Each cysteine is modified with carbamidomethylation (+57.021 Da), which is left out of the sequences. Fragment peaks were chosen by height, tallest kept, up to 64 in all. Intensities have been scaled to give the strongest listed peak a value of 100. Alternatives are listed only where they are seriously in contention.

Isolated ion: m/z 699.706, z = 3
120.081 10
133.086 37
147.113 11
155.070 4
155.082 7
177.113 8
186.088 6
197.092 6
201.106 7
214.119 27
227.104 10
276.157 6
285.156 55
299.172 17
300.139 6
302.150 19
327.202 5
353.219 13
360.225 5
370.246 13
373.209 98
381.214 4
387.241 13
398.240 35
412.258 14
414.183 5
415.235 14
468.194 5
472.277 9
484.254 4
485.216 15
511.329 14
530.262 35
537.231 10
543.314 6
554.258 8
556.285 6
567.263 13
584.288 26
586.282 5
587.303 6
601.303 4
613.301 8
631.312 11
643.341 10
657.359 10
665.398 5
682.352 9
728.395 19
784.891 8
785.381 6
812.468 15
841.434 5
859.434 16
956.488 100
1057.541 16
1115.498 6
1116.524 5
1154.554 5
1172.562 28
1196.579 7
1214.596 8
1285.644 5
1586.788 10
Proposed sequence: VNAILPGFIDTPMANAVPEK (very high, 99%)
Mods: none
Chemical formula: C95H153N23O28S
Monoisotopic mass: 2096.0976 Da
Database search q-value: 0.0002
Measured neutral mass: 2096.096 Da
Order not shown by the fragments: V1-N2, P6-G7
Ion assignments: y9 956.488, y3 373.209, b3 285.156, int. PGFID 530.262, b4 398.240, y11 1172.562, b2 214.119, int. PMANAV 584.288, int. PGF 302.150, y7 728.395, int. NAI 299.172, y8 859.434, y10 1057.541, int. PMANA 485.216, b8 812.468, b5 511.329, int. LPGF 415.235, int. NAIL 412.258, a4 370.246, y1 147.113, int. PGFIDT 631.312, y15 1586.788, F immonium 120.081, int. PE 227.104, y6 657.359, y4 472.277, y15-H2O^2 784.891, int. PG 155.082, y5 543.314, b2-NH3 197.092, int. NA 186.088, y2 276.157, y15-NH3^2 785.381, int. PMA 300.139, b7 665.398, y11-H2O 1154.554, y12 1285.644, int. PMAN 414.183, b4-NH3 381.214

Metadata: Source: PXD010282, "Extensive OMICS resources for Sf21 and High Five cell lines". Organisms in this study: Spodoptera frugiperda and Trichoplusia ni. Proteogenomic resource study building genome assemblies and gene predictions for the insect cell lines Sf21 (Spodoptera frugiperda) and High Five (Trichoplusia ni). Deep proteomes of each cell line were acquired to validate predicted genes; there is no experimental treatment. Experimental condition: strain: High Five; material: cells; extract: tryptic peptides, high pH reversed-phase prefractionated; method: MaxQuant Andromeda peak list, HCD FTMS. Protease used: trypsin. Fragments with a clear isotope pattern were recalculated as singly charged ions.